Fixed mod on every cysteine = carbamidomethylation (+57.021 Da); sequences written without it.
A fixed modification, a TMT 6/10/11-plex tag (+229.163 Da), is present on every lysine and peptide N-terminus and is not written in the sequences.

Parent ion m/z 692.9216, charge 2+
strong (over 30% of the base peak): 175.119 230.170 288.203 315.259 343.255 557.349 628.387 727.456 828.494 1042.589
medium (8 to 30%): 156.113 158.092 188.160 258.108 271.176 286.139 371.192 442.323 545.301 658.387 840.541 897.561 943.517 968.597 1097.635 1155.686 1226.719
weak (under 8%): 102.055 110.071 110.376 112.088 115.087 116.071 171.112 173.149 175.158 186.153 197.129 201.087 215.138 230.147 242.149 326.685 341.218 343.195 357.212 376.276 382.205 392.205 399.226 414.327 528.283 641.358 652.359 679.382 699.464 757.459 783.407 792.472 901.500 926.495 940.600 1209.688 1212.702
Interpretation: LVDAVLGAEIR
Confidence: 99%
Competing matches: -
Modifications: only the fixed ones | Elemental formula: C59[13C]4H110N15[15N]O18 | Source protein: Protein deacetylase HDAC6 (HDAC6, Q9UBN7) | Protein's organism: Homo sapiens | Measured neutral mass: 1383.829 Da | Residues whose order the peaks leave open: none
Ions assigned: 175.119 -> y1, 288.203 -> y2, 545.301 -> y5, 658.387 -> y6, 757.459 -> y7, 828.494 -> y8, 943.517 -> y9, 1042.589 -> y10, 343.255 -> b1, 442.323 -> b2, 557.349 -> b3, 628.387 -> b4, 727.456 -> b5, 840.541 -> b6, 897.561 -> b7, 968.597 -> b8, 1097.635 -> b9, 158.092 -> y1-NH3, 271.176 -> y2-NH3, 528.283 -> y5-NH3, 641.358 -> y6-NH3, 926.495 -> y9-NH3, 315.259 -> a1, 414.327 -> a2, 699.464 -> a5, 940.600 -> a8, 171.112 -> int(AV), 201.087 -> int(AE), 242.149 -> int(LGA), 258.108 -> int(GAE), 286.139 -> int(VDA), 341.218 -> int(AVLG), 371.192 -> int(LGAE), 399.226 -> int(DAVL), 102.055 -> immonium E, 112.088 -> immonium R-NH3, 230.170 -> intact tag

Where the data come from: organism=Homo sapiens. Recorded for this sample: material: lysate mix of HEK293, K-562, HepG2 cells and placenta; method: kinobeads pull-down, TMT labelled. Proteins were cut into peptides with trypsin.